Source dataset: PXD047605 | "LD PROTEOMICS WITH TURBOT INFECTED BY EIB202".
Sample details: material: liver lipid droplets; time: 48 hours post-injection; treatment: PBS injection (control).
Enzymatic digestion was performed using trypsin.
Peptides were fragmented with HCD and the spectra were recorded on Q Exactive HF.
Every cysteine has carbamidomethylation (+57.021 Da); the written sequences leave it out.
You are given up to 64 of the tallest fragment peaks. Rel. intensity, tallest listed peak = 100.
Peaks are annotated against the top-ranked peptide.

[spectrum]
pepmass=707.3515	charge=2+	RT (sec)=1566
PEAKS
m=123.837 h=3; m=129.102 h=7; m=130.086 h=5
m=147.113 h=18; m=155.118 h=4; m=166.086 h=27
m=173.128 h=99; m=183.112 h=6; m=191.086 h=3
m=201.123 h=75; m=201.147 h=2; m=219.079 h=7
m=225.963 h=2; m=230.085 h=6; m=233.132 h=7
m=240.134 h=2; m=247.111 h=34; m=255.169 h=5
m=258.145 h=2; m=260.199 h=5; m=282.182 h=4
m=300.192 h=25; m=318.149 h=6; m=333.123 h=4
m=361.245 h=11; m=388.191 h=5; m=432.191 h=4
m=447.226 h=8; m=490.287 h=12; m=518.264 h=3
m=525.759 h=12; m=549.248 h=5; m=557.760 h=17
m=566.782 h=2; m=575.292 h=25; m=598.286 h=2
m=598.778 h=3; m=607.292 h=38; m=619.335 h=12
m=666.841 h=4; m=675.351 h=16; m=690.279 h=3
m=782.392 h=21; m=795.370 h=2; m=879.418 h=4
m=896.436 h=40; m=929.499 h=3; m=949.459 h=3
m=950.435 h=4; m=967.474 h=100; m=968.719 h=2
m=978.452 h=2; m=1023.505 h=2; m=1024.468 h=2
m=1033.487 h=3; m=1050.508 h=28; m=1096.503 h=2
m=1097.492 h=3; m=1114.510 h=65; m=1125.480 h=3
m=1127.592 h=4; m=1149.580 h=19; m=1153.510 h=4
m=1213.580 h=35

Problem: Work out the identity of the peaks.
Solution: 129.102 is y1-H2O, 130.086 is y1-NH3, 147.113 is y1, 173.128 is a2, 183.112 is b2-H2O, 191.086 is int M(ox)A-CO, 201.123 is b2, 219.079 is int M(ox)A, 247.111 is int VM(ox), 260.199 is y2, 282.182 is b3-H2O, 300.192 is b3, 318.149 is int VM(ox)A, 333.123 is int M(ox)AN, 361.245 is y3, 432.191 is int VM(ox)AN, 447.226 is b4, 490.287 is y4, 518.264 is b5, 525.759 is y9-CH4SO++, 549.248 is y9-NH3++, 557.760 is y9++, 575.292 is y10-CH4SO++, 598.286 is y10-H2O++, 598.778 is y10-NH3++, 607.292 is y10++, 619.335 is y5, 675.351 is precursor-CH4SO++, 782.392 is y6, 795.370 is b7, 879.418 is y7-NH3, 896.436 is y7, 949.459 is y8-H2O, 967.474 is y8, 1050.508 is y9-CH4SO, 1096.503 is y9-H2O, 1097.492 is y9-NH3, 1114.510 is y9, 1149.580 is y10-CH4SO, 1213.580 is y10

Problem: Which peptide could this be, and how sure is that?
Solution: SIVM(ox)ANYEETIK
Certainty: high, 99%
Alternative assignments: nothing close

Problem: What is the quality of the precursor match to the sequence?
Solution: Taking 707.3501 as the calculated m/z, the error equals +1.9 ppm.

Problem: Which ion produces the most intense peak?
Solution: It is y8 at m/z 967.474: the last 8 residues (ANYEETIK), charge 1+.